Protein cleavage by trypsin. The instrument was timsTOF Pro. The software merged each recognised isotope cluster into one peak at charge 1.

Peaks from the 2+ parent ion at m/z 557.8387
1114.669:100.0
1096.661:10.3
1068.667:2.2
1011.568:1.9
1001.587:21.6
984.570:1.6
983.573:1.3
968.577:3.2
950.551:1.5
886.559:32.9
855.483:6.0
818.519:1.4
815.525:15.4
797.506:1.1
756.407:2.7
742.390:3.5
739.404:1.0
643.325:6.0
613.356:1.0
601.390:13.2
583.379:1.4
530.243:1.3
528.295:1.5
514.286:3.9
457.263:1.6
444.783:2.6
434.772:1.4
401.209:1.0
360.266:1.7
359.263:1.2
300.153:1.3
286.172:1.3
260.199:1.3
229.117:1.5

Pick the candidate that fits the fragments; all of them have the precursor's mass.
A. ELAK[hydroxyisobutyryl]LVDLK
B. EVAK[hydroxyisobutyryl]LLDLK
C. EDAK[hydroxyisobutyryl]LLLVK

B, peptide EVAK[hydroxyisobutyryl]LLDLK. Series b and y, matched ions: 4 for A, 9 for B and 5 for C.

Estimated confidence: 90%
Fragment ions:
b2 229.12
y2 260.20
b3 300.15
y7-H2O++ 434.77
b4 514.29
y5-H2O 583.38
y5 601.39
y6-H2O 797.51
y6 815.53
b7 855.48
y7 886.56
b8-H2O 950.55
b8 968.58
prec 1114.67